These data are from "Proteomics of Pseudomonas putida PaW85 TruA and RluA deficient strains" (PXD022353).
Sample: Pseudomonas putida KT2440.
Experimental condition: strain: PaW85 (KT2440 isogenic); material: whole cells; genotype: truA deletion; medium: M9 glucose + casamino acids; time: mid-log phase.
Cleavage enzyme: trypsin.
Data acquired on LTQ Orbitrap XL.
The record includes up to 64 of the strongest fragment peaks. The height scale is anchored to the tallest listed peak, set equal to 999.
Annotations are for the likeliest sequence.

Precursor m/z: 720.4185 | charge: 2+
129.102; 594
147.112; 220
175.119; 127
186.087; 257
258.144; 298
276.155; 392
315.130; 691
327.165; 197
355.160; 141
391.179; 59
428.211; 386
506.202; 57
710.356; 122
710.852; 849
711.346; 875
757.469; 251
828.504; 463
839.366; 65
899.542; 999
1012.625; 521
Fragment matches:
175.119,y1 +R
757.469,y7
828.504,y8 +A
899.542,y9 +A
1012.625,y10 +L
186.087,b2 +AN
315.130,b3 +E
428.211,b4 +L
Shortlist:
1) ANELLAANLAGVKR - 99%
Cleavages seen: 7 of 13; Source protein: Phosphoglucomutase (pgm, Q88GY7); Position in protein: 178-191; Protein's organism: Pseudomonas putida; Precursor neutral mass: 1438.822 Da